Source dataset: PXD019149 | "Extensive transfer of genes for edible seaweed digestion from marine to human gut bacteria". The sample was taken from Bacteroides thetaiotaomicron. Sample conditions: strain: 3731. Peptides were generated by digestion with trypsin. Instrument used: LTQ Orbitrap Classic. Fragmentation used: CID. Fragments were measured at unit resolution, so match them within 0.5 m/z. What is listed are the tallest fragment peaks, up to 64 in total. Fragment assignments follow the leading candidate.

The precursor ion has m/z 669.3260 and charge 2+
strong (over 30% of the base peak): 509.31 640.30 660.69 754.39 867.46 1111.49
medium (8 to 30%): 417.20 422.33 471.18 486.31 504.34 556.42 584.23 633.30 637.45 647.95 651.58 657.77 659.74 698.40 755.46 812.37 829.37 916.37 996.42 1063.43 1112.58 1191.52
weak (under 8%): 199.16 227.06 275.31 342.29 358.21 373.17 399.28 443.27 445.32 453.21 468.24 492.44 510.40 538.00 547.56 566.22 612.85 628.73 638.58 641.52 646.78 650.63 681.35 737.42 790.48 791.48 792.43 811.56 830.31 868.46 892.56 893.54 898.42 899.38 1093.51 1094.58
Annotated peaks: 422.33: y3, 509.31: y4, 640.30: y5, 754.39: y6, 867.46: y7, 996.42: y8, 1111.49: y9, 556.42: y9²⁺, 612.85: y10²⁺, 227.06: b2, 342.29: b3, 471.18: b4, 584.23: b5, 698.40: b6, 829.37: b7, 916.37: b8, 1063.43: b9, 1191.52: b10, 1093.51: y9-H2O, 453.21: b4-H2O, 566.22: b5-H2O, 681.35: b6-NH3, 812.37: b7-NH3, 898.42: b8-H2O, 199.16: a2, 443.27: a4, 660.69: precursor-H2O²⁺, 510.40: y4+i, 755.46: y6+i, 830.31: b7+i, 868.46: y7+i, 1112.58: y9+i
Best hit: ILDEINMSM[Oxidation]QK (99%)
PTMs: oxidation on M9 | Chemical formula: C55H96N14O20S2 | Calculated monoisotopic mass: 1336.6367 Da | Precursor mass error: +0.6 ppm | Cleavages seen: 10 of 10 | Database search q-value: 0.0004 | Protein match: DNA-binding protein (BatF92_21130, A0A0P0F5E1) | Organism: Bacteroides thetaiotaomicron | Neutral mass: 1336.637 Da